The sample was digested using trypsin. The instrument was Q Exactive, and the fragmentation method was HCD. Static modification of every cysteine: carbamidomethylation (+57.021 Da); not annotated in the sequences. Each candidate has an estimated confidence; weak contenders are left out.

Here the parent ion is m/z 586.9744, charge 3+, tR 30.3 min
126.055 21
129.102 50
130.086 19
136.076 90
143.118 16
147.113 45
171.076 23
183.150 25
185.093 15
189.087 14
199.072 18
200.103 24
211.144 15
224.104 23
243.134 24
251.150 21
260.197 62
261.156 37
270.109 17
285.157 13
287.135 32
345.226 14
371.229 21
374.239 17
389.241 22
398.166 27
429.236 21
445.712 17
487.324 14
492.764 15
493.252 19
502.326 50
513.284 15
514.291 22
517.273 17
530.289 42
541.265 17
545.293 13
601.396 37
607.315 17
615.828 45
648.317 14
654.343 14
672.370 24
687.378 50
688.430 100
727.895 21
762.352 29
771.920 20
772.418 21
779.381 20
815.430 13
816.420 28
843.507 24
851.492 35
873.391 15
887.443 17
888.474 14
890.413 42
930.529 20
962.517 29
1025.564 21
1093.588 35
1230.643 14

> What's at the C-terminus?
Lysine [K].

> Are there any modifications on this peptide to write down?
No.

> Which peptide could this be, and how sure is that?
1. ESAQIHNQYSVLELK 0.99

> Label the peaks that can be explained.
mz,ion
147.113,y1+
260.197,y2+
389.241,y3+
502.326,y4+
601.396,y5+
688.430,y6+
851.492,y7+
1093.588,y9+
1230.643,y10+
615.828,y10++
672.370,y11++
771.920,y13++
815.430,y14++
129.102,y1-H2O+
130.086,y1-NH3+
371.229,y3-H2O+
962.517,y8-NH3+
607.315,y10-NH3++
727.895,y12-NH3++
199.072,b2-H2O+
270.109,b3-H2O+
398.166,b4-H2O+
648.317,b6-H2O+
762.352,b7-H2O+
890.413,b8-H2O+
445.712,b8-H2O++
189.087,a2+
200.103,internal AQ
243.134,internal LE
251.150,internal IH
287.135,internal SAQ
429.236,internal SVLE
493.252,internal QIHN
136.076,Y immonium
772.418,y13++ iso1

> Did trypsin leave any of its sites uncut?
Zero missed sites.